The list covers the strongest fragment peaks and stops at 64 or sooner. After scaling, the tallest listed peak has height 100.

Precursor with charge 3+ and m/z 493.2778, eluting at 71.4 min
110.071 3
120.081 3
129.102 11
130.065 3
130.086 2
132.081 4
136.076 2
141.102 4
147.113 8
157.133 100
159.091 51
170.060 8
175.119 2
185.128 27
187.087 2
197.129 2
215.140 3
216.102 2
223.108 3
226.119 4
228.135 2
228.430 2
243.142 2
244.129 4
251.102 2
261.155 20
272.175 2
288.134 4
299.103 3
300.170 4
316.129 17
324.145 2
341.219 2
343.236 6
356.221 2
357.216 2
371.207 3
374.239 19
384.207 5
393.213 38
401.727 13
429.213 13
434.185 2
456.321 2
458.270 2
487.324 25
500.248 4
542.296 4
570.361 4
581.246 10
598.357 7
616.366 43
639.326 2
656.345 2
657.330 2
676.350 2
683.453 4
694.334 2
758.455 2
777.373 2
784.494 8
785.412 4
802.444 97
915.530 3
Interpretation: HWQEITLNLPVK, high
Formula: C69H108N18O18
Precursor error: +1.8 ppm
Intensity explained: 18%
Bonds covered: 8 of 11
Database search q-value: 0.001
Protein: Dolichyl pyrophosphate Man9GlcNAc2 alpha-1,3-glucosyltransferase (Alg6, Q3T1L5)
Organism: Rattus norvegicus
Precursor neutral mass: 1476.812 Da
Ion assignments:
110.071 3 immonium H
120.081 3 unknown
129.102 11 y1-H2O
130.065 3 unknown
130.086 2 y1-NH3
132.081 4 unknown
136.076 2 unknown
141.102 4 unknown
147.113 8 y1
157.133 100 unknown
159.091 51 immonium W
170.060 8 unknown
175.119 2 unknown
185.128 27 unknown
187.087 2 unknown
197.129 2 unknown
215.140 3 unknown
216.102 2 unknown
223.108 3 unknown
226.119 4 unknown
228.135 2 unknown
228.430 2 unknown
243.142 2 unknown
244.129 4 unknown
251.102 2 unknown
261.155 20 unknown
272.175 2 unknown
288.134 4 unknown
299.103 3 unknown
300.170 4 unknown
316.129 17 unknown
324.145 2 b2
341.219 2 unknown
343.236 6 y3
356.221 2 unknown
357.216 2 unknown
371.207 3 unknown
374.239 19 unknown
384.207 5 unknown
393.213 38 unknown
401.727 13 unknown
429.213 13 unknown
434.185 2 b3-H2O
456.321 2 y4
458.270 2 unknown
487.324 25 unknown
500.248 4 unknown
542.296 4 unknown
570.361 4 y5
581.246 10 b4
598.357 7 unknown
616.366 43 unknown
639.326 2 unknown
656.345 2 unknown
657.330 2 unknown
676.350 2 unknown
683.453 4 y6
694.334 2 b5
758.455 2 unknown
777.373 2 b6-H2O
784.494 8 y7
785.412 4 unknown
802.444 97 unknown
915.530 3 unknown

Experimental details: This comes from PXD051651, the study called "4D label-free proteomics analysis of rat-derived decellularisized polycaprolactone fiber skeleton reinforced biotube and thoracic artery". Sampled organism(s): Rattus norvegicus. The study profiles the proteins in two decellularized rat-derived scaffolds to judge their capacity to induce vascular regeneration as vascular grafts. It compares a decellularized polycaprolactone fiber skeleton reinforced biotube with decellularized thoracic artery using label-free proteomics. Experimental condition: material: decellularized polycaprolactone fiber reinforced biotube. Protein digestion was performed with trypsin. Mass spectrometer Orbitrap Fusion, fragmentation HCD.